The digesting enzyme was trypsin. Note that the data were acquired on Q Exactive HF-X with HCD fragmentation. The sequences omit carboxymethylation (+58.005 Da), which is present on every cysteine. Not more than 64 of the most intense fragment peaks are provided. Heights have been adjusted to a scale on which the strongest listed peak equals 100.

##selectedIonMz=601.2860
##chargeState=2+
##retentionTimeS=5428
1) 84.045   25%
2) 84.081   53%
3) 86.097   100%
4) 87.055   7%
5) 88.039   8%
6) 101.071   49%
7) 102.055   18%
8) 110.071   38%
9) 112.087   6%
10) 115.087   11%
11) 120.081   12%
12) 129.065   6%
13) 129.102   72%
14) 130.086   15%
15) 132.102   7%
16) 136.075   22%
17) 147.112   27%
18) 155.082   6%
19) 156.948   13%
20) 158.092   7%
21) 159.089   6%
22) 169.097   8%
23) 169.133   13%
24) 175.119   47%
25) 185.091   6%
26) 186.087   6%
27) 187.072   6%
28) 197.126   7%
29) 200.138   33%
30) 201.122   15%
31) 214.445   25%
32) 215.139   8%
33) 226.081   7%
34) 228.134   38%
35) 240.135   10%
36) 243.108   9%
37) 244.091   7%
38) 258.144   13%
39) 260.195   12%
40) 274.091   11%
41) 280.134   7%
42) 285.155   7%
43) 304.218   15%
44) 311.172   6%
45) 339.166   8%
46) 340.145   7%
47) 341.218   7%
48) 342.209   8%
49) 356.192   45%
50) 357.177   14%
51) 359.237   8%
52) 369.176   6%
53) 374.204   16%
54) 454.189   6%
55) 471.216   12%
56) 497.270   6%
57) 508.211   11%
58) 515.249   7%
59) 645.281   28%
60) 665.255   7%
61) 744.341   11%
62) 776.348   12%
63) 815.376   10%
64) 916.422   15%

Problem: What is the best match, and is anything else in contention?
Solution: DGLTAVHCATR
Probability: 0.99

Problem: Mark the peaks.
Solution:
imm(L/I): 86.10
a1: 88.04
imm(H): 110.07
imm(R-NH3): 112.09
y1-NH3: 158.09
y1: 175.12
a3: 258.14
b4-H2O: 369.18
y4: 508.21
y9(2+): 515.25
y5: 645.28
y6: 744.34
y7: 815.38
y8: 916.42

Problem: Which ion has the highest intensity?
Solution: Ion: imm(L/I). m/z: 86.097. Corresponds to the immonium ion of leucine or isoleucine.

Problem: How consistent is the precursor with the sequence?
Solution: Theoretical m/z = 601.2851, thus error = +1.4 ppm.

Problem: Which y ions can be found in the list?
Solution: y1, y4, y5, y6, y7, y8 and y9.